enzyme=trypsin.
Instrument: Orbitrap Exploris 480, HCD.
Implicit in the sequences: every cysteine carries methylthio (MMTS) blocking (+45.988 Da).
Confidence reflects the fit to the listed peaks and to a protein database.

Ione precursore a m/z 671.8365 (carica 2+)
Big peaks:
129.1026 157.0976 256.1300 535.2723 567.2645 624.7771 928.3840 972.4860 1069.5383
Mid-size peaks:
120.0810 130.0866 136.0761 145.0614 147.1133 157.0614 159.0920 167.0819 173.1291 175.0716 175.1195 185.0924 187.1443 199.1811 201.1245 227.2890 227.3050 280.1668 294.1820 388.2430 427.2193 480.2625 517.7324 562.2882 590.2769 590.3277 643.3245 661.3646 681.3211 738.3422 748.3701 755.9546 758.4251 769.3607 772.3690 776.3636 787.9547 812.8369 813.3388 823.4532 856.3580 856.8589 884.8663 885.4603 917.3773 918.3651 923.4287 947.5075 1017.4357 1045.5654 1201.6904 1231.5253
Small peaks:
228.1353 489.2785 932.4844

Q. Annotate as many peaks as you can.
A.
| m/z | ion |
|---|---|
| 147.1133 | y1 +K |
| 294.1820 | y2 +F |
| 480.2625 | y3 +W |
| 643.3245 | y4 +Y |
| 772.3690 | y5 +E |
| 885.4603 | y6 +L |
| 972.4860 | y7 +S |
| 1069.5383 | y8 +P |
| 535.2723 | y8²⁺ |
| 175.0716 | b2 +SS |
| 129.1026 | y1-H2O |
| 130.0866 | y1-NH3 |
| 157.0614 | b2-H2O |
| 256.1300 | b3-H2O |
| 427.2193 | internal PSLE |
| 776.3636 | internal PSLEYW |
| 120.0810 | Imm-F |
| 136.0761 | Imm-Y |
| 159.0920 | Imm-W |

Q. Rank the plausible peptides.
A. SSVPSLEYWFK
Confidence: 99%